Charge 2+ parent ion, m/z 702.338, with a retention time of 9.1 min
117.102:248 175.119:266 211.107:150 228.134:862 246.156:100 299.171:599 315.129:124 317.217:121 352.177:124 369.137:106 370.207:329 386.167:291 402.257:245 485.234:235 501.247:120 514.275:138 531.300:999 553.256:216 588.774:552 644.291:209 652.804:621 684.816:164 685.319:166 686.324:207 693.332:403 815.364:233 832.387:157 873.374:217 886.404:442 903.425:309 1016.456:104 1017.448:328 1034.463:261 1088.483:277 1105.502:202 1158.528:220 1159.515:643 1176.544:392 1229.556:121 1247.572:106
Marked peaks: 175.12 (y1), 211.11 (b2-NH3), 228.13 (b2), 246.16 (y2), 299.17 (b3), 352.18 (y6++), 370.21 (b4), 402.26 (y3), 501.25 (b5), 514.28 (y4-NH3), 531.30 (y4), 553.26 (y10++), 588.77 (y11++), 644.29 (y12-NH3++), 652.80 (y12++), 686.32 (y6-NH3), 693.33 (precursor-H2O++), 815.36 (y7-NH3), 832.39 (y7), 873.37 (b9), 886.40 (y8-NH3), 903.43 (y8), 1016.46 (y9-H2O), 1017.45 (y9-NH3), 1034.46 (y9), 1088.48 (y10-NH3), 1105.50 (y10), 1158.53 (b11), 1159.52 (y11-NH3), 1176.54 (y11), 1229.56 (b12)
Leading candidate: VQAAMAEGDERAR [almost certain]
Modifications: none; Calculated monoisotopic mass: 1402.6623 Da; Matched intensity: 87%; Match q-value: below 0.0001; Source protein: ROK family protein (Amuc_0590, B2UPF0); Neutral mass: 1402.661 Da

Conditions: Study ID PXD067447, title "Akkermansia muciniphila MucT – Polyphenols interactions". The sample was obtained from Akkermansia muciniphila ATCC BAA-835. The sample: strain: MucT (ATCC BAA-835); material: cells; medium: basal medium; treatment: vehicle control; time: 12 h. The protease here was trypsin. Tandem mass spectra were obtained on Orbitrap Exploris 480 by means of HCD fragmentation.